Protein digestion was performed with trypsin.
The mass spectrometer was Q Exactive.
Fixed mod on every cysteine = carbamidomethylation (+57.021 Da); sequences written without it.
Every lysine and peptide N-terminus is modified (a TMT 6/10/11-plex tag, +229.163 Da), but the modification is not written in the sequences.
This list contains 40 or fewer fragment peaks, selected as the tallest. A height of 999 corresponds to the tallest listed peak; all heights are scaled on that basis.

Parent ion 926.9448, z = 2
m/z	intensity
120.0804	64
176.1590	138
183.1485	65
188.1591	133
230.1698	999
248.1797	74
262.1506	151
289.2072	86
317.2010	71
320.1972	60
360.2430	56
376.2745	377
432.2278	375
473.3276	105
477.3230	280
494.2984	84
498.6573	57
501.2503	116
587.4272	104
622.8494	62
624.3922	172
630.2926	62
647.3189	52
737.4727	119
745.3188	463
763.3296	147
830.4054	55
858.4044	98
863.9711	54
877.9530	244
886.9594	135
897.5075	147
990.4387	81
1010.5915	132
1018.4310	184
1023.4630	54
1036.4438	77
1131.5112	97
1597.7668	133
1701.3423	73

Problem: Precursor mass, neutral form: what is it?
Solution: 1851.875 Da, calculated as (m/z − 1.00728) × 2.

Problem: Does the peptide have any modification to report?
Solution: Yes. Mods: phosphorylation on S3.

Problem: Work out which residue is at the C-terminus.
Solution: K, that is, lysine.

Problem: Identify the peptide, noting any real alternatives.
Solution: SDS(ph)EDICLFTK
Match probability: 99%

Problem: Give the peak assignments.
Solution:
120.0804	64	Imm-F
176.1590	138	unassigned
183.1485	65	unassigned
188.1591	133	unassigned
230.1698	999	tag ion
248.1797	74	unassigned
262.1506	151	unassigned
289.2072	86	a1
317.2010	71	b1
320.1972	60	unassigned
360.2430	56	unassigned
376.2745	377	y1
432.2278	375	b2
473.3276	105	unassigned
477.3230	280	y2
494.2984	84	unassigned
498.6573	57	unassigned
501.2503	116	b3-H3PO4
587.4272	104	unassigned
622.8494	62	unassigned
624.3922	172	y3
630.2926	62	b4-H3PO4
647.3189	52	unassigned
737.4727	119	y4
745.3188	463	b5-H3PO4
763.3296	147	unassigned
830.4054	55	unassigned
858.4044	98	b6-H3PO4
863.9711	54	unassigned
877.9530	244	precursor-H3PO4^2
886.9594	135	unassigned
897.5075	147	y5
990.4387	81	unassigned
1010.5915	132	y6
1018.4310	184	b7-H3PO4
1023.4630	54	unassigned
1036.4438	77	unassigned
1131.5112	97	b8-H3PO4
1597.7668	133	unassigned
1701.3423	73	unassigned

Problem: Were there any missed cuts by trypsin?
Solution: No, none.

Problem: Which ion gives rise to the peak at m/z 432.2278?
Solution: At m/z 432.2278 the ion is b2, which denotes the first 2 residues (SD), charge 1+.